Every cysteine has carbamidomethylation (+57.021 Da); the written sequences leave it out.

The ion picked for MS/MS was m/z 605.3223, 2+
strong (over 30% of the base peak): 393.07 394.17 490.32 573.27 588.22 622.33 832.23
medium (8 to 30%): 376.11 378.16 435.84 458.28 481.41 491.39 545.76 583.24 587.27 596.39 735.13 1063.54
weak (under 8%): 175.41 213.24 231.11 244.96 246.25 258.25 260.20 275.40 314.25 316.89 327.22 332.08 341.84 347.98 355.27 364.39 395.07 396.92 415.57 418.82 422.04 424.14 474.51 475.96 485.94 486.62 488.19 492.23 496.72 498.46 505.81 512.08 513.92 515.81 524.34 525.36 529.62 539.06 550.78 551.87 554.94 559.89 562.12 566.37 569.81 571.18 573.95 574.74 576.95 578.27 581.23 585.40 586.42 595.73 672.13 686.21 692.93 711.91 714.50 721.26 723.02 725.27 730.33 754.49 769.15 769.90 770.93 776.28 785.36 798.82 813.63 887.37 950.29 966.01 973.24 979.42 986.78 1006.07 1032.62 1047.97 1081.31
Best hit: TEM[+15.9949]PLPQHIK
Chance of being right: 0.99
Mods: oxidation on M3 | Chemical formula: C53H88N14O16S | Calculated monoisotopic mass: 1208.6223 Da | Precursor mass error: +6.4 ppm | Bond coverage: 6 of 9 | Protein match: CTP synthase (pyrG, A0A2T5IF39) | Location: 213-222 | Protein's organism: Trichococcus patagoniensis | Observed mass: 1208.630 Da
Fragment assignments: 231.11 [b2], 260.20 [y2], 378.16 [b3], 490.32 [y8(2+)], 545.76 [y9-18(2+)], 588.22 [b5], 596.39 [precursor-18(2+)], 622.33 [y5], 735.13 [y6], 832.23 [y7], 950.29 [b8], 979.42 [y8], 1063.54 [b9]

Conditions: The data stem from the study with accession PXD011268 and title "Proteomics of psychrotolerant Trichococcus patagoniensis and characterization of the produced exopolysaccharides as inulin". The sample was obtained from Trichococcus patagoniensis. Sample details: strain: DSM 18806T; material: cells; treatment: growth at 0 °C; extract: French press lysate, in-gel tryptic digest; fraction: gel slice b. The peptides result from digestion with trypsin. Instrument: LTQ Orbitrap (fragmentation by CID). MS2 resolution: low (0.5 m/z tolerance).